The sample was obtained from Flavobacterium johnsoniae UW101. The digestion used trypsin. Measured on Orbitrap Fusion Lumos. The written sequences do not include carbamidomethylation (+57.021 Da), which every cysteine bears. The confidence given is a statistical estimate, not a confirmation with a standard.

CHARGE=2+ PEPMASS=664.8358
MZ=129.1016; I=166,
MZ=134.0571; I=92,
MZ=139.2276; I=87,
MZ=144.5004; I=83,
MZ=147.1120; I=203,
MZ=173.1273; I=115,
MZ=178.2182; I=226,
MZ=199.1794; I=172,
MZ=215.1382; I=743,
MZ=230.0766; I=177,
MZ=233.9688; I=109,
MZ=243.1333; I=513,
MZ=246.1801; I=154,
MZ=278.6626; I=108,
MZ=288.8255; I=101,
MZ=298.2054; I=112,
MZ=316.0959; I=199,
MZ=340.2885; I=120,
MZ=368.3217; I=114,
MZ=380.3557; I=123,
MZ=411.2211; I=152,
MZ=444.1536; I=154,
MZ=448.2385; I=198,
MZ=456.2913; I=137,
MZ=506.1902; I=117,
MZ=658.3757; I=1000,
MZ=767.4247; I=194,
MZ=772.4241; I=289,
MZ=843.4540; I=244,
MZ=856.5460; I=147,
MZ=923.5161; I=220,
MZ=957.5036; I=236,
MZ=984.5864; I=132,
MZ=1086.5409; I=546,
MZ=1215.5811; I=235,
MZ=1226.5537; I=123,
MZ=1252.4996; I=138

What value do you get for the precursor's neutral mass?
Take the m/z, subtract 1.00728, multiply what remains by 2, and you get 1327.657 Da.

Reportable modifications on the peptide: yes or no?
No, there is none to report.

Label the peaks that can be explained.
147.1120 (y1 +K); 246.1801 (y2 +V); 448.2385 (y4 +SD); 658.3757 (y6 +PI); 772.4241 (y7 +N); 843.4540 (y8 +A); 957.5036 (y9 +N); 1086.5409 (y10 +E); 1215.5811 (y11 +E); 243.1333 (b2 +IE); 129.1016 (y1-H2O); 215.1382 (a2)

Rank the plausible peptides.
{"IEENANPISDVK": "99%"}

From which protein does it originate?
histidine kinase (Fjoh_2076, A5FI66), residues 1094 to 1105.

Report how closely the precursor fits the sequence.
Calculated m/z: 664.8383; error: -3.7 ppm.

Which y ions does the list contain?
y1, y2, y4, y6, y7, y8, y9, y10 and y11.